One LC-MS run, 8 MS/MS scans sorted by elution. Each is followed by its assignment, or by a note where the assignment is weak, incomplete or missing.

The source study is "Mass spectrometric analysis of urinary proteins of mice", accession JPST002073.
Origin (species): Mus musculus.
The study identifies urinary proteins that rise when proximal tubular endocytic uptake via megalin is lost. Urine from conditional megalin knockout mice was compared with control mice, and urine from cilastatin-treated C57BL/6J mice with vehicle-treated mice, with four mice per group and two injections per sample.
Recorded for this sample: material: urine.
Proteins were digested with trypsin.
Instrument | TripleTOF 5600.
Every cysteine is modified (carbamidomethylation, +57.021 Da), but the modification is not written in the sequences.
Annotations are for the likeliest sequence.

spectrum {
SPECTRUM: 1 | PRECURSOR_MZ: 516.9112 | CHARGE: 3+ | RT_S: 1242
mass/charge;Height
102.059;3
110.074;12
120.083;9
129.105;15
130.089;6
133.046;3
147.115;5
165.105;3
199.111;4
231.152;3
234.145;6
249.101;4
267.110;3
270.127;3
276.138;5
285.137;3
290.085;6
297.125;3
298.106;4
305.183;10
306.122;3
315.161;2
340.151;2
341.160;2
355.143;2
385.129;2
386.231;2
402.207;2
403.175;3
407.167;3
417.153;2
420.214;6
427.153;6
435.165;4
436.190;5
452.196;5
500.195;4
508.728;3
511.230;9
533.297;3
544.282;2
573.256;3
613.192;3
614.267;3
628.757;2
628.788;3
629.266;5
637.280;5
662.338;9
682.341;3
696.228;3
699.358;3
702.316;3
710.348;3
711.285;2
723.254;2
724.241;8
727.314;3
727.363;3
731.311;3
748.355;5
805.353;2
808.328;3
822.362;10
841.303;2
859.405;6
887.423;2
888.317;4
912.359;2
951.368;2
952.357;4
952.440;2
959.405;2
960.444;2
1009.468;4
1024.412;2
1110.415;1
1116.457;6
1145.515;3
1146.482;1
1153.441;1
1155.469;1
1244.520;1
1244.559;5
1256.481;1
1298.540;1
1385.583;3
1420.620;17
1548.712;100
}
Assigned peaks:
147.115  y1
234.145  y2
305.183  y3
420.214  y4
533.297  y5
662.338  y6
822.362  y7
573.256  y10++
637.280  y11++
1420.620  y12
727.363  b6
1244.520  b10
130.089  y1-NH3
403.175  y4-NH3
805.353  y7-NH3
628.757  y11-NH3++
500.195  b8-NH3++
614.267  b10-NH3++
1298.540  b11-NH3
1385.583  b12-NH3
699.358  a6
511.230  precursor-NH3+++
1548.712  precursor
110.074  H immonium
120.083  F immonium
Hits:
- KFQGEHCEIDASK: 99%
Calculated monoisotopic mass: 1547.7038 Da
Precursor mass error: +5.1 ppm
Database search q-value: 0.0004
Protein match: Urokinase-type plasminogen activator (Plau, P06869)
Taxon: Mus musculus
Neutral mass: 1547.712 Da
Order not shown by the fragments: G4-H6

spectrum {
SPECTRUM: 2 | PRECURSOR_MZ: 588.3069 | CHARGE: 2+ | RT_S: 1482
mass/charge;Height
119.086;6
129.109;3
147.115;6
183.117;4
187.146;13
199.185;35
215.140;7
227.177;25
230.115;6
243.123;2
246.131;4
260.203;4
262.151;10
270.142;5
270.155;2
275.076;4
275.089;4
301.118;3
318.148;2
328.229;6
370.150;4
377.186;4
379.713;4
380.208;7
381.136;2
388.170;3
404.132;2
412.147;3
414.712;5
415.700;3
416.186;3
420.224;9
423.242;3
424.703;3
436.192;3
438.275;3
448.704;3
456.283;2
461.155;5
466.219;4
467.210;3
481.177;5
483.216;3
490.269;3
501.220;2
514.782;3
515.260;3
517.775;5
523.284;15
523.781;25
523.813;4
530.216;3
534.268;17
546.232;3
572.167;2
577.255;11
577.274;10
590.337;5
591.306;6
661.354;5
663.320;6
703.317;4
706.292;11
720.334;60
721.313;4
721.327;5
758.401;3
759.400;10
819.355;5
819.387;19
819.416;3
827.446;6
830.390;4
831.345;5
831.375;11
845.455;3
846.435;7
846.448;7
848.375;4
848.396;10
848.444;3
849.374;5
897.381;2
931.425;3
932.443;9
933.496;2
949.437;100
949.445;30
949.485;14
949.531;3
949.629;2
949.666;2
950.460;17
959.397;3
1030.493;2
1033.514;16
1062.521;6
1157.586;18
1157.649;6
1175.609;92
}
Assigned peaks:
147.115  y1
420.224  y3
534.268  y4
663.320  y5
720.334  y6
848.396  y7
424.703  y7++
949.437  y8
1062.521  y9
227.177  b2
328.229  b3
456.283  b4
703.317  y6-NH3
830.390  y7-H2O
831.375  y7-NH3
415.700  y7-H2O++
416.186  y7-NH3++
931.425  y8-H2O
466.219  y8-H2O++
438.275  b4-H2O
1175.609  precursor
301.118  int(GEN)
Hits:
- LITQGENCIK: 99%
Calculated monoisotopic mass: 1174.6016 Da
Precursor mass error: -2.0 ppm
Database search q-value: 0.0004
Protein match: Complement C3 (C3, P01027)
Taxon: Mus musculus
Neutral mass: 1174.599 Da
Order not shown by the fragments: C8-I9

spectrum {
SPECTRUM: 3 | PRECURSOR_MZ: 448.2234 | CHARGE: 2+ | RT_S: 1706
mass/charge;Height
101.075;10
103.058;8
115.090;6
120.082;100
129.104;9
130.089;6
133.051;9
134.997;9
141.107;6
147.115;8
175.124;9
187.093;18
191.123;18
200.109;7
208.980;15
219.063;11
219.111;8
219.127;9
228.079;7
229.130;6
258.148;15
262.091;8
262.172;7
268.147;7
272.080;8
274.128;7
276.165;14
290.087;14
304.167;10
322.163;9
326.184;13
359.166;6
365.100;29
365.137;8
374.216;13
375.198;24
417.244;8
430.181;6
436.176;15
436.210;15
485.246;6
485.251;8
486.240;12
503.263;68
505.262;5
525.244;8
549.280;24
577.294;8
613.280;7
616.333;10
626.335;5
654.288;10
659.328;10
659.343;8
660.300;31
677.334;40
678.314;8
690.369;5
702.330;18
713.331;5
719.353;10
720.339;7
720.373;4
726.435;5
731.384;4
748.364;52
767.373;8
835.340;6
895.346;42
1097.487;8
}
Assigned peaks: no assignments
Hits: no reliable match
Neutral mass: 894.432 Da

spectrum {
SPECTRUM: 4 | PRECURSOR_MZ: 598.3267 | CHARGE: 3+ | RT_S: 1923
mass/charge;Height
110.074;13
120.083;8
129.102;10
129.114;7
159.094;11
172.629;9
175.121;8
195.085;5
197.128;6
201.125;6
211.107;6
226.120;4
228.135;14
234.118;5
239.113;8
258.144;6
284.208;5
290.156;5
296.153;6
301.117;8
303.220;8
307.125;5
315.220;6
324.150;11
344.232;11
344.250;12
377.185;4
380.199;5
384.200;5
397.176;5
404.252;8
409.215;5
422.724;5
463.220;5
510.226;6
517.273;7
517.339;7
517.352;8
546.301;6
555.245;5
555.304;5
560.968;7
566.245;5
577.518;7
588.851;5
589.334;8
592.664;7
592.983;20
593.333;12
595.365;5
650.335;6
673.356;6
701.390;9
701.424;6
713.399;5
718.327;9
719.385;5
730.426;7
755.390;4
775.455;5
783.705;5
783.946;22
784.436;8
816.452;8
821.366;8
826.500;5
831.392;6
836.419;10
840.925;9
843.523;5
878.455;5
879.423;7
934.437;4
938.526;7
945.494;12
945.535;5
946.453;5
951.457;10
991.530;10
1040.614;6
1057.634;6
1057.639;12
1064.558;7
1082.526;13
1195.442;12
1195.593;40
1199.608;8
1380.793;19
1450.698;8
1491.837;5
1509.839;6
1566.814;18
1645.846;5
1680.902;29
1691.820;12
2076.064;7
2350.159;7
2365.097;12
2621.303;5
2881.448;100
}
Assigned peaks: no assignments
Hits: none found
Neutral mass: 1791.958 Da

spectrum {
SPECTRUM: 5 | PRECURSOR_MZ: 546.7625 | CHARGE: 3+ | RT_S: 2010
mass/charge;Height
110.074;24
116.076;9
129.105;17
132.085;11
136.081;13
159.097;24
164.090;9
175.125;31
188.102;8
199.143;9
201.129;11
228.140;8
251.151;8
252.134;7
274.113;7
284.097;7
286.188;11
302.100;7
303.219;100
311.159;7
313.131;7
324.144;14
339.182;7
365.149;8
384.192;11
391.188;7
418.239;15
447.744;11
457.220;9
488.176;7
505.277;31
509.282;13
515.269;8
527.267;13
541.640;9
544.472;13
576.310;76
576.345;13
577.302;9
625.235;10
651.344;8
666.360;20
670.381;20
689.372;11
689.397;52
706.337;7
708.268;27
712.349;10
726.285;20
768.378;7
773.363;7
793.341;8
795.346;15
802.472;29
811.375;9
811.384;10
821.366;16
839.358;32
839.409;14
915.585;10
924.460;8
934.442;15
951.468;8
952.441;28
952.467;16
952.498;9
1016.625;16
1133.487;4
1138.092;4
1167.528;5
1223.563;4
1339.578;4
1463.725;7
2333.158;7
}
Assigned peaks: no assignments
Hits: unknown
Neutral mass: 1637.266 Da

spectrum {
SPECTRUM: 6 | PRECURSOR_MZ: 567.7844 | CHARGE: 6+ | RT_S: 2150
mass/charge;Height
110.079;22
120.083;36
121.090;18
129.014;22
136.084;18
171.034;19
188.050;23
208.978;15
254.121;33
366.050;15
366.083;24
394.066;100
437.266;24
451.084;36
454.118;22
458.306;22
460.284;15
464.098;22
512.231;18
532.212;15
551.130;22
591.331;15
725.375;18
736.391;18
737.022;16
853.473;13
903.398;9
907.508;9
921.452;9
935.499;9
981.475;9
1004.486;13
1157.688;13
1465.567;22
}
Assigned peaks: no assignments
Hits: unknown
Neutral mass: 3400.663 Da

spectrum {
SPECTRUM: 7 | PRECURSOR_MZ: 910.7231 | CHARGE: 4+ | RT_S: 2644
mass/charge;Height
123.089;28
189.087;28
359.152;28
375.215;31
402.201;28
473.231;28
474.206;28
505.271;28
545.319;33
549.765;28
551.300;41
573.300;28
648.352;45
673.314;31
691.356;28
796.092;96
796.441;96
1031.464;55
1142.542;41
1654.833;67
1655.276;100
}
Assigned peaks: no assignments
Hits: unidentified
Neutral mass: 3638.863 Da

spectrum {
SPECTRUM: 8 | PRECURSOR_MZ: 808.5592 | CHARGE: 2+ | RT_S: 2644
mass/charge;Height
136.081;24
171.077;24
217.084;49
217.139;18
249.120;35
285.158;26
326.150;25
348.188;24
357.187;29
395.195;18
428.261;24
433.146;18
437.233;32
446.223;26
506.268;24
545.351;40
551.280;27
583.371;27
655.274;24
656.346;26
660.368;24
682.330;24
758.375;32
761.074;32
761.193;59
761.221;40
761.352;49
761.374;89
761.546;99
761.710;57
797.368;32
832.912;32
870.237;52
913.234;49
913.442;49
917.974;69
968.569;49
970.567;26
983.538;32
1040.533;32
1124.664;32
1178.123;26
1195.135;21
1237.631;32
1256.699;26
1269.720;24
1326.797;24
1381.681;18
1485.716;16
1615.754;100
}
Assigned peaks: no assignments
Hits: no reliable match
Neutral mass: 1615.104 Da